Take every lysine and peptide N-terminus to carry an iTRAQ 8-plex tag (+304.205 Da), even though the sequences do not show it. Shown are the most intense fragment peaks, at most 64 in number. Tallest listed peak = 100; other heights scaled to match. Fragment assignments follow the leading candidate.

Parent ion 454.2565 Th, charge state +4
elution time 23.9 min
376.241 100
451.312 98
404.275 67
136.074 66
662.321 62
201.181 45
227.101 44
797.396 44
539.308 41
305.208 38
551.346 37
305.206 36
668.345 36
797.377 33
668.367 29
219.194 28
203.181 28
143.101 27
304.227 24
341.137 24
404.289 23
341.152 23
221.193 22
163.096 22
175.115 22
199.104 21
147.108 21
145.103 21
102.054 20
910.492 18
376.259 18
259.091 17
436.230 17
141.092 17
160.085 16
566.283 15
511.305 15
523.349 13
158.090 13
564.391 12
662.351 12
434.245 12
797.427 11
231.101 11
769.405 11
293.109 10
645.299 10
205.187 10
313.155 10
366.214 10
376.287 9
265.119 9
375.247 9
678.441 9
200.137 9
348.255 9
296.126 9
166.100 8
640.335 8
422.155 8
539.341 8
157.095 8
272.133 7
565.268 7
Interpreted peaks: b1 (376.241), y1 (451.312), immonium Y (136.074), b4 (797.396), b2 (539.308), whole tag (305.208), b3 (668.367), immonium E (102.054), b5 (910.492), a2 (511.305), y2 (564.391), y3 (678.441), a1 (348.255), int(YEE) (422.155)
First choice: AYEELPENIK, 99%
Chemical formula: C68[13C]14H132N18[15N]2O25
Theoretical neutral mass: 1813.0083 Da
Explained intensity: 34%
Backbone bonds with an ion: 8 of 9
Observed mass: 1812.997 Da

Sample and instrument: Derived from Thermococcus eurythermalis. Quantitative proteomics of the hyperthermophilic, piezophilic archaeon Thermococcus eurythermalis A501 under extreme stresses, here high hydrostatic pressure. Cells grown at 40 MPa (at 85°C and 95°C) were compared with the optimal condition (85°C, pH 7, 2.3% NaCl, 10 MPa), using quadruplicate cultures and 8-plex iTRAQ labelling. Sample details: strain: A501; material: cells; medium: Thermococcales rich medium; genome: CP008887-CP008888. The proteins were cleaved with trypsin. Instrument used: TripleTOF 5600.